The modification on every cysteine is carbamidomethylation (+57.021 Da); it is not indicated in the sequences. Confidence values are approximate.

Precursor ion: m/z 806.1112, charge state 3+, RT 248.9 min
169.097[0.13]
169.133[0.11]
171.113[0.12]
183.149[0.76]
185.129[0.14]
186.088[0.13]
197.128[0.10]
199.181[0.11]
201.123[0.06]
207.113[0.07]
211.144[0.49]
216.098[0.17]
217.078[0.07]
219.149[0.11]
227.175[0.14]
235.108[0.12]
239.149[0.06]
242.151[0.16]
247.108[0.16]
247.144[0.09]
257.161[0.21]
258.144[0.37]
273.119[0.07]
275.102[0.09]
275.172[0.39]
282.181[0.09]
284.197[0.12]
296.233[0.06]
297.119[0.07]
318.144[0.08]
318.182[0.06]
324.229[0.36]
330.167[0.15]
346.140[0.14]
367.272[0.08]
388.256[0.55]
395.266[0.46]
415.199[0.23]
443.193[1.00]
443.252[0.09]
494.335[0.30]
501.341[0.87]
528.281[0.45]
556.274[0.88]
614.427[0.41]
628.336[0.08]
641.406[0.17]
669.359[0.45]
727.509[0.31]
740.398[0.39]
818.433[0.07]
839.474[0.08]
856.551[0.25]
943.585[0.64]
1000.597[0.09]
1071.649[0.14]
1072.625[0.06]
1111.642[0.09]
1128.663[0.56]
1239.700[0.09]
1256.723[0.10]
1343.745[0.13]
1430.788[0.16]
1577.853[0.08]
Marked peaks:
m/z 275.172: y(2) +QK
m/z 388.256: y(3) +L
m/z 501.341: y(4) +L
m/z 614.427: y(5) +I
m/z 727.509: y(6) +L
m/z 856.551: y(7) +E
m/z 943.585: y(8) +S
m/z 1071.649: y(9) +Q
m/z 1128.663: y(10) +G
m/z 1256.723: y(11) +Q
m/z 1343.745: y(12) +S
m/z 1430.788: y(13) +S
m/z 1577.853: y(14) +F
m/z 275.102: b(2) +(-17.03)-QY
m/z 346.140: b(3) +A
m/z 443.193: b(4) +P
m/z 556.274: b(5) +L
m/z 669.359: b(6) +L
m/z 740.398: b(7) +A
m/z 839.474: b(8) +V
m/z 257.161: y(2)-H2O
m/z 258.144: y(2)-NH3
m/z 1111.642: y(10)-NH3
m/z 1239.700: y(11)-NH3
m/z 247.108: a(2)
m/z 318.144: a(3)
m/z 415.199: a(4)
m/z 528.281: a(5)
m/z 169.097: internal-AP
m/z 171.113: internal-AV
m/z 183.149: internal-PL-CO
m/z 185.129: internal-LA
m/z 186.088: internal-QG
m/z 199.181: internal-LL-CO
m/z 207.113: internal-YA-CO
m/z 211.144: internal-PL
m/z 216.098: internal-SQ
m/z 219.149: internal-VF-CO
m/z 227.175: internal-LL
m/z 235.108: internal-YA
m/z 242.151: internal-LQ
m/z 247.144: internal-VF
m/z 273.119: internal-SQG
m/z 282.181: internal-APL
m/z 284.197: internal-LAV
m/z 318.182: internal-AVF
m/z 324.229: internal-PLL
m/z 330.167: internal-SEL
m/z 395.266: internal-APLL
m/z 443.252: internal-SELI
m/z 494.335: internal-PLLAV
m/z 641.406: internal-PLLAVF
Peptide matches: {"(-17.03)-QYAPLLAVFSSQGQSELILLQK": "confident"}
Modified residues: cyclisation to pyroglutamate on the N-terminus | Calculated monoisotopic mass: 2415.3050 Da | Error: +2.8 ppm | Species: Homo sapiens | Residues the ladder does not order: Q1-Y2, Q21-K22

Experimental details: The sample under study is from Homo sapiens. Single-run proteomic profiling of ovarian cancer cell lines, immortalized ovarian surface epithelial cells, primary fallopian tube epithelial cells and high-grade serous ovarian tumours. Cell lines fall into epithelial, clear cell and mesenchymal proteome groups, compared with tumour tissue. Protease for the digest: trypsin. For these spectra the fragmentation method was HCD.